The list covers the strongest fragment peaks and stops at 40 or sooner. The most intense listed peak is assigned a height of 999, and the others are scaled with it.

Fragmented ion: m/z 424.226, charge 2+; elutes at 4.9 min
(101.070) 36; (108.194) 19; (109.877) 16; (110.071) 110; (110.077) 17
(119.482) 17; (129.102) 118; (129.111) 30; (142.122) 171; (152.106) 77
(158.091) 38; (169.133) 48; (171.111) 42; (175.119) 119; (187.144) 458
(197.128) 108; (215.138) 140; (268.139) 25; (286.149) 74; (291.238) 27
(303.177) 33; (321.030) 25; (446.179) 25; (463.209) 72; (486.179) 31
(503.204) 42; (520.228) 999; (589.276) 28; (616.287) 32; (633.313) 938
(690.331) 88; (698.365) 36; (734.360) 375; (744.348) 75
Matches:
- LTIGC(cam)QR 99%
Modifications: carbamidomethylation on C5
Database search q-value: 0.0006
Stretches of unproven order: none
Peak assignments:
101.070  immonium Q
158.091  y1-NH3
171.111  int(IG)
175.119  y1
187.144  a2
197.128  b2-H2O
215.138  b2
286.149  y2-NH3
303.177  y2
446.179  y3-NH3
463.209  y3
503.204  y4-NH3
520.228  y4
616.287  y5-NH3
633.313  y5
734.360  y6

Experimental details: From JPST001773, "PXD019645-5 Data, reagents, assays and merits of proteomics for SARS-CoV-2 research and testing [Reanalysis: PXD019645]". Deep-scale proteomes of cell line models used in SARS-CoV-2 research (Calu-3, Caco-2, ACE2-transfected A549, Vero E6) and proteome changes upon viral infection of Vero E6 cells, reanalysed here. enzyme=trypsin. The experiment used Orbitrap Fusion Lumos as its mass spectrometer.